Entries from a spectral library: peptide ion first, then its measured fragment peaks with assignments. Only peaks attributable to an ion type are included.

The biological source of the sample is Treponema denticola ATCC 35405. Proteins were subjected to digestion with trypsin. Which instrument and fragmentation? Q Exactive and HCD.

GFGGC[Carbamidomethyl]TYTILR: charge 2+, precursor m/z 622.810
<pre>
{120.081, 100} (immonium F)
{133.043, 10} (immonium C(cam))
{136.076, 26} (immonium Y)
{158.093, 6} (y1-17)
{175.119, 33} (y1)
{177.103, 49} (a2)
{205.098, 14} (b2)
{262.118, 6} (b3)
{288.203, 6} (y2)
{502.336, 12} (y4)
{665.400, 15} (y5)
{749.424, 6} (y6-17)
{766.447, 16} (y6)
{926.480, 7} (y7)
{983.499, 7} (y8)
{1040.521, 24} (y9)
</pre>
Certainty: very strong

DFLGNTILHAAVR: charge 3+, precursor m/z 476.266
<pre>
{120.081, 44} (immonium F)
{158.093, 3} (y1-17)
{171.113, 4} (internal-LG)
{172.073, 11} (internal-GN)
{175.119, 16} (y1)
{187.144, 6} (internal-TI-28)
{209.104, 6} (internal-HA)
{215.139, 3} (internal-TI)
{216.098, 5} (internal-NT)
{235.108, 100} (a2)
{245.093, 3} (b2-18)
{251.151, 7} (internal-LH)
{255.109, 13} (internal-GNT-18)
{263.103, 17} (b2)
{273.120, 15} (internal-GNT)
{274.187, 3} (y2)
{277.164, 12} (y5^2+)
{280.140, 3} (internal-HAA)
{322.187, 3} (internal-LHA)
{333.706, 6} (y6^2+)
{345.225, 7} (y3)
{379.208, 2} (internal-HAAV)
{386.203, 5} (internal-LGNT)
{393.223, 3} (internal-LHAA)
{416.262, 21} (y4)
{431.768, 2} (y8-18^2+)
{526.303, 3} (y10^2+)
{536.295, 4} (y5-17)
{553.321, 39} (y5)
{666.405, 45} (y6)
{779.492, 14} (y7)
{880.538, 7} (y8)
</pre>
Certainty: very strong

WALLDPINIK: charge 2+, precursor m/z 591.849
<pre>
{129.102, 47} (y1-18)
{130.086, 21} (y1-17)
{147.113, 35} (y1)
{159.092, 100} (immonium W)
{230.129, 60} (a2)
{258.124, 76} (b2)
{260.197, 11} (y2)
{325.187, 66} (internal-PIN)
{342.203, 8} (internal-LLD)
{357.214, 17} (y3-17)
{371.207, 13} (b3)
{374.240, 41} (y3)
{438.271, 20} (internal-PINI)
{439.257, 7} (internal-LLDP)
{440.214, 16} (internal-DPIN)
{567.354, 9} (y5-17)
{584.377, 91} (y5)
{699.406, 13} (y6)
{812.492, 10} (y7)
{925.579, 9} (y8)
</pre>
Certainty: very strong